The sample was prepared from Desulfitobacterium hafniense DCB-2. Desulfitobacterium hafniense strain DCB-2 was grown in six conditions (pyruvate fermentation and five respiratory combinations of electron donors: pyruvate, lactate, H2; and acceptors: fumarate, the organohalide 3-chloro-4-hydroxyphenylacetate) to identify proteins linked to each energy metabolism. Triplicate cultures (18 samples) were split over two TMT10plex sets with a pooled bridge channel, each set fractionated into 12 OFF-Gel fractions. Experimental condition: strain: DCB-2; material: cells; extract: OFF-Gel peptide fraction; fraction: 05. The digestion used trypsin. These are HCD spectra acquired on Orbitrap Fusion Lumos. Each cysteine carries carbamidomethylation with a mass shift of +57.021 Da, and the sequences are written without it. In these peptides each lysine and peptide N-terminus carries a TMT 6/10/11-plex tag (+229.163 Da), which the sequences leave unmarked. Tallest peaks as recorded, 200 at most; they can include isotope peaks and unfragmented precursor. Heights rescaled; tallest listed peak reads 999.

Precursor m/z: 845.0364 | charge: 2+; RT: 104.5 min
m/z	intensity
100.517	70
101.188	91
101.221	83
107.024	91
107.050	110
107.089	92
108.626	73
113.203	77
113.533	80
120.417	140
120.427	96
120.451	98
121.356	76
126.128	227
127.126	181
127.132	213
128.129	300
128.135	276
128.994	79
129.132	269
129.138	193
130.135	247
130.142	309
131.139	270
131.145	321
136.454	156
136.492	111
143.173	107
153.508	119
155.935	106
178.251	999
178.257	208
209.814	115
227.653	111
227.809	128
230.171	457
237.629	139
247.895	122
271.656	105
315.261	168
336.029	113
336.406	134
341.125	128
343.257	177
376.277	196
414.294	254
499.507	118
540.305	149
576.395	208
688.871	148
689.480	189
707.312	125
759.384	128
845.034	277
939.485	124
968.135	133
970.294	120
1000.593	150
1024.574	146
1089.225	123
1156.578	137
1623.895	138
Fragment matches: 376.277 = y1; 576.395 = y3; 689.480 = y4; 343.257 = b1; 414.294 = b2; 1000.593 = b8; 315.261 = a1; 845.034 = p(2+); 230.171 = whole tag; 126.128 = tag reporter; 127.126 = tag reporter; 127.132 = tag reporter; 128.129 = tag reporter; 128.135 = tag reporter; 129.132 = tag reporter; 129.138 = tag reporter; 130.135 = tag reporter; 130.142 = tag reporter; 131.139 = tag reporter; 131.145 = tag reporter
Suggested sequence: LAVGESITISIK, probable, 90%
Mods: only the fixed ones | Elemental formula: C71[13C]8H139N15[15N]2O22 | Precursor mass error: +5.5 ppm | Matched intensity: 46% | Backbone bonds with an ion: 5 of 11 | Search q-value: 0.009 | From protein: Flagellin (Dhaf_4189, B8FTV4) | Residues: 229-240 | Taxon: Desulfitobacterium hafniense | Neutral mass: 1688.058 Da